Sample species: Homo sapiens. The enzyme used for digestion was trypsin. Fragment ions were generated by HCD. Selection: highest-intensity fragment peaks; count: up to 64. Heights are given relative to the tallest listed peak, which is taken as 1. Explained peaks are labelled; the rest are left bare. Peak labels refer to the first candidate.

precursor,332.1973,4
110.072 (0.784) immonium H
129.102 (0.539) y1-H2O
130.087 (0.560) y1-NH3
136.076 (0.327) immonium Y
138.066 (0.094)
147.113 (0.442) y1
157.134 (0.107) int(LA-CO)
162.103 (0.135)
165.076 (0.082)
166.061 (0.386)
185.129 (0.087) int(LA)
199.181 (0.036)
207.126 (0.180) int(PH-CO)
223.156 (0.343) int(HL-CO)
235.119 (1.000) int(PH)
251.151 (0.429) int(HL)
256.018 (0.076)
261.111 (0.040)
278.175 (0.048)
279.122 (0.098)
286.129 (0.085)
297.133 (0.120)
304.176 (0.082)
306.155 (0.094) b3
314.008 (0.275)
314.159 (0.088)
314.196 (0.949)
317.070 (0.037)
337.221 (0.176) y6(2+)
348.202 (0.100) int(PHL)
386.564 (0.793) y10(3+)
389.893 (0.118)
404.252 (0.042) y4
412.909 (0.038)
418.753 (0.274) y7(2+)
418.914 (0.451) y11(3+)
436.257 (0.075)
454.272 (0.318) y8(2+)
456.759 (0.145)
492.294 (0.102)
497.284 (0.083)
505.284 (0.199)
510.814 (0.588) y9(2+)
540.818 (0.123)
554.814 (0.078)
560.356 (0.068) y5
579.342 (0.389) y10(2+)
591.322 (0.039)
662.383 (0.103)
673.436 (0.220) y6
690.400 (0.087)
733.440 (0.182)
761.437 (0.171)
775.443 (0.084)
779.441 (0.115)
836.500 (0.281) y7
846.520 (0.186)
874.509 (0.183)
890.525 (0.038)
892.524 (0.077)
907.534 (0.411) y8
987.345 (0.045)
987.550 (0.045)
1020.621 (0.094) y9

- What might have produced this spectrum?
  APHLAYLRTGVK [0.99]

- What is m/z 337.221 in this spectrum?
  The peak at m/z 337.221 is assigned to y6(2+), which represents the last 6 residues (LRTGVK), charge 2+.

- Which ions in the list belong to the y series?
  y1, y4, y5, y6, y7, y8, y9, y10 and y11.

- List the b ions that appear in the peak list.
  b3.